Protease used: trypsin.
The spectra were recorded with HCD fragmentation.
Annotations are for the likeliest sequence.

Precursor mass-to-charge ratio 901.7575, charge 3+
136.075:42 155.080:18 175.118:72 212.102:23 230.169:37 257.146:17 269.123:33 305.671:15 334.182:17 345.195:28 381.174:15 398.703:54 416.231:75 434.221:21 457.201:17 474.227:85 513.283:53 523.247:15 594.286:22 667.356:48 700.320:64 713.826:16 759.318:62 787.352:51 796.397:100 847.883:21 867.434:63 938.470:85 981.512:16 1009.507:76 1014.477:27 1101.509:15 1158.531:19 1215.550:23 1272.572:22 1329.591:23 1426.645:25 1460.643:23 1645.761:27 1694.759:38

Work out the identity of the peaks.
175.118 [y1], 474.227 [y4], 700.320 [y6], 787.352 [y7], 1014.477 [y10], 1101.509 [y11], 1158.531 [y12], 1215.550 [y13], 1272.572 [y14], 1329.591 [y15], 1426.645 [y16], 713.826 [y16²⁺], 1694.759 [y20], 847.883 [y20²⁺], 345.195 [b1], 416.231 [b2], 513.283 [b3], 667.356 [b5], 796.397 [b6], 867.434 [b7], 938.470 [b8], 1009.507 [b9], 457.201 [y4-NH3], 981.512 [a9], 155.080 [internal-PG], 212.102 [internal-PGG], 269.123 [internal-PGGG], 381.174 [internal-PPGE], 523.247 [internal-PPGEAA], 230.169 [cleaved tag]

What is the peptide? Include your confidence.
[TMT6plex]-DAPPGEAAAPGGGPGGGGSGGLSPEPSDR
Chance of being right: 0.99

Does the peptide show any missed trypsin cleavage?
Missed sites: 0.

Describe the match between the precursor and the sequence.
Using the theoretical m/z of 901.7651, one obtains an error of -8.4 ppm.

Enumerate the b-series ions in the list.
b1, b2, b3, b5, b6, b7, b8 and b9.

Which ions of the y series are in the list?
y1, y4, y6, y7, y10, y11, y12, y13, y14, y15, y16 and y20.